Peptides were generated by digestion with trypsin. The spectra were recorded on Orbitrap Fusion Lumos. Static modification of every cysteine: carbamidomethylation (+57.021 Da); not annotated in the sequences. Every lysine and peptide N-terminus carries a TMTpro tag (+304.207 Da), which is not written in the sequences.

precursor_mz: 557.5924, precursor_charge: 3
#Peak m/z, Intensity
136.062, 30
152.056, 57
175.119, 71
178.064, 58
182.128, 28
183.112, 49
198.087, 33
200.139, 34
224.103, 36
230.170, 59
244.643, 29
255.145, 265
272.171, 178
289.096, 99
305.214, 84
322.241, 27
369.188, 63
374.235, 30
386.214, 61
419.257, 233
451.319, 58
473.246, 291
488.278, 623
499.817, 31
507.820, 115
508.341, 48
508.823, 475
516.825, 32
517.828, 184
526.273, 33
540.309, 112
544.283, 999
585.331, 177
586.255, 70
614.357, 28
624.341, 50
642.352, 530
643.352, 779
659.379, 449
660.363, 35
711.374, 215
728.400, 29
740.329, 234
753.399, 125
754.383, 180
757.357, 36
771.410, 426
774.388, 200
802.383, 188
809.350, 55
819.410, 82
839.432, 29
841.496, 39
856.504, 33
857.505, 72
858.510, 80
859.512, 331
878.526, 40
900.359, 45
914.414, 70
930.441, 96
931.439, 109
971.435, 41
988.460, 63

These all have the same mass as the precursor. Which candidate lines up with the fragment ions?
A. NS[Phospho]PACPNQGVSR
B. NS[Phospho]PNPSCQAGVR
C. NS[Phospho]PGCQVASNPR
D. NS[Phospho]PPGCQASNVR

C. Number of matched b and y ions: 4 for A, 4 for B, 13 for C and 4 for D.

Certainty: firm
Labelled peaks:
175.119 y1
272.171 y2
386.214 y3
473.246 y4
544.283 y5
643.352 y6
771.410 y7
931.439 y8
988.460 y9
419.257 b1
586.255 b2
740.329 b4
900.359 b5
255.145 y2-NH3
369.188 y3-NH3
526.273 y5-H2O
753.399 y7-H2O
754.383 y7-NH3
914.414 y8-NH3
971.435 y9-NH3
488.278 b2-H3PO4
585.331 b3-H3PO4
642.352 b4-H3PO4
802.383 b5-H3PO4
930.441 b6-H3PO4
289.096 internal-CQ
305.214 whole tag